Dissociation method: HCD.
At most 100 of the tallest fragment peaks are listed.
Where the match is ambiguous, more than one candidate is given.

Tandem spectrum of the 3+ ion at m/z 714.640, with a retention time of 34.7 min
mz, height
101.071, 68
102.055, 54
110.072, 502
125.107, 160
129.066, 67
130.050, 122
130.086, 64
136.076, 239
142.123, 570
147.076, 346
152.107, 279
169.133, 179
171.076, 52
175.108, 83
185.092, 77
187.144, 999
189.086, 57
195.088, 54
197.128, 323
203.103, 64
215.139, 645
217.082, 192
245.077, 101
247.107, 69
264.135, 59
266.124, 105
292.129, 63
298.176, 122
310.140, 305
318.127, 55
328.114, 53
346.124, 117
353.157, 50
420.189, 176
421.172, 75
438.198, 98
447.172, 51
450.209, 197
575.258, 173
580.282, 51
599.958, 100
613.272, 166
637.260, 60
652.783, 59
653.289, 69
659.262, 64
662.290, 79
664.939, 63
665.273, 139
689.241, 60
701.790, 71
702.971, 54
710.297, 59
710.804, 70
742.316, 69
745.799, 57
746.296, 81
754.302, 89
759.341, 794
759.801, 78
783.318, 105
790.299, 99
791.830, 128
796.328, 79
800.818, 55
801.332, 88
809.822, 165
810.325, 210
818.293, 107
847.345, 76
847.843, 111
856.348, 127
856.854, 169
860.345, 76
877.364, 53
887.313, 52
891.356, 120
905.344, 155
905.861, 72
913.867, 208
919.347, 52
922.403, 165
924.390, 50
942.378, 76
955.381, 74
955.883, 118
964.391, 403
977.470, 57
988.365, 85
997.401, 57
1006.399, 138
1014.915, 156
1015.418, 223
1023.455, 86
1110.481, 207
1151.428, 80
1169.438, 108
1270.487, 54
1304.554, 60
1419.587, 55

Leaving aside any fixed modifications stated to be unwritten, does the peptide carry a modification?
Negative.

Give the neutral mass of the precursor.
In daltons, 2140.898, from (m/z − 1.00728) × 3.

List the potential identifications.
LTTDEYDGHSTYPSHQYQ
Chance of being right: 99%

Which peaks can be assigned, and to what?
y1 at 147.076 | y2 at 310.140 | y3 at 438.198 | y4 at 575.258 | y5 at 662.290 | y6 at 759.341 | y7 at 922.403 | y8 at 1023.455 | y9 at 1110.481 | y11 at 1304.554 | y11^2 at 652.783 | y12 at 1419.587 | y12^2 at 710.297 | y13^2 at 791.830 | y14^2 at 856.348 | y15^2 at 913.867 | y16^2 at 964.391 | y17^2 at 1014.915 | b2 at 215.139 | y1-18 at 129.066 | y1-17 at 130.050 | y2-18 at 292.129 | y3-18 at 420.189 | y3-17 at 421.172 | y6-17 at 742.316 | y12-17^2 at 701.790 | y13-17^2 at 783.318 | y14-18^2 at 847.345 | y14-17^2 at 847.843 | y15-17^2 at 905.344 | y16-18^2 at 955.381 | y16-17^2 at 955.883 | y17-17^2 at 1006.399 | b2-18 at 197.128 | b3-18 at 298.176 | b8-18 at 877.364 | a2 at 187.144 | int. ST-18 at 171.076 | int. TT-28 at 175.108 | int. PS at 185.092 | int. ST at 189.086 | int. GH at 195.088 | int. TT at 203.103 | int. TD at 217.082 | int. DE at 245.077 | int. HQ at 266.124 | int. TTD at 318.127 | int. TDE-18 at 328.114 | int. TDE at 346.124 | int. SHQ at 353.157 | int. TTDE at 447.172 | int. PSHQ at 450.209 | int. PSHQY at 613.272 | imm Q at 101.071 | imm E at 102.055 | imm H at 110.072 | imm Y at 136.076 | y11^2 13C at 653.289 | y12^2 13C at 710.804 | y14^2 13C at 856.854 | y17^2 13C at 1015.418

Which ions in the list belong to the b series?
b2.

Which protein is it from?
Flavin reductase (NADPH) (BLVRB, P30043), residues 189 to 206.